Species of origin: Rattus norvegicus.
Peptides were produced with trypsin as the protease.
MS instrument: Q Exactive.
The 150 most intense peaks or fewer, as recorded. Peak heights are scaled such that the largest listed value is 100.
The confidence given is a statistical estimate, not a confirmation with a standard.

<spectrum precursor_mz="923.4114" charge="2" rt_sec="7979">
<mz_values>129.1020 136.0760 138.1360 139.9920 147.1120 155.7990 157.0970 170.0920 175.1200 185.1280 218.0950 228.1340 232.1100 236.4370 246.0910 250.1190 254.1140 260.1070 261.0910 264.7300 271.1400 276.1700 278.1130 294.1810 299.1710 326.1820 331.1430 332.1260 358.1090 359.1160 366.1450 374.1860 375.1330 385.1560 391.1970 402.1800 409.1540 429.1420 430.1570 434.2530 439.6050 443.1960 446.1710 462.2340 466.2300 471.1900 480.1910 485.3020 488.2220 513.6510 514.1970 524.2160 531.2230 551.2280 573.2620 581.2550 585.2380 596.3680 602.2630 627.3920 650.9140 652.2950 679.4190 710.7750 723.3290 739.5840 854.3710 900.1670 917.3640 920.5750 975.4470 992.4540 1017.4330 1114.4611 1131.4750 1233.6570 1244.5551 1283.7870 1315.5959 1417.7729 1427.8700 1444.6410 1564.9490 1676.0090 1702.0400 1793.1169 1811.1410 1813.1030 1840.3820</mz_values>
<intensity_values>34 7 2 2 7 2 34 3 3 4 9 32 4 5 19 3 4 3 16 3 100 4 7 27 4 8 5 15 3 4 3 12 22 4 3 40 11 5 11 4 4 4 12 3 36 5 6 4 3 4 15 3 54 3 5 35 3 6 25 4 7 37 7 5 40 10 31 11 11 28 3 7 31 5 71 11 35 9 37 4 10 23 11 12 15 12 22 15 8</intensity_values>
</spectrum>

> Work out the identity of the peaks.
y1 (147.11), y2 (294.18), y4 (466.23), y5 (581.26), y6 (652.30), y7 (723.33), y8 (854.37), y9 (1017.43), y10 (1131.48), y11 (1244.56), y12 (1315.60), y13 (1444.64), b1 (157.10), b2 (271.14), b3 (402.18), b4 (531.22), b5 (602.26), b8 (992.45), y2-H2O (276.17), y3-H2O (391.20), b2-NH3 (254.11), b3-NH3 (385.16), b4-NH3 (514.20), b5-NH3 (585.24), a1 (129.10), a3 (374.19), int AI (185.13), int NM-CO (218.10), int IN (228.13), int NM (246.09), int NY-CO (250.12), int ME (261.09), int NY (278.11), int AIN (299.17), int MEA (332.13), int YMA (366.15), int NME (375.13), int NYM (409.15), int NMEA (446.17), int AINY (462.23), int NYMA (480.19), imm Y (136.08)

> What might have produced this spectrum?
(carb)-LNMEAINYMAADGDFK
Reliability: very likely

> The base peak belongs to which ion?
m/z 271.1400 represents b2, namely the first 2 residues (LN), charge 1+.

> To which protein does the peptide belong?
Galectin-1 (Lgals1, P11762), residues 113 to 128.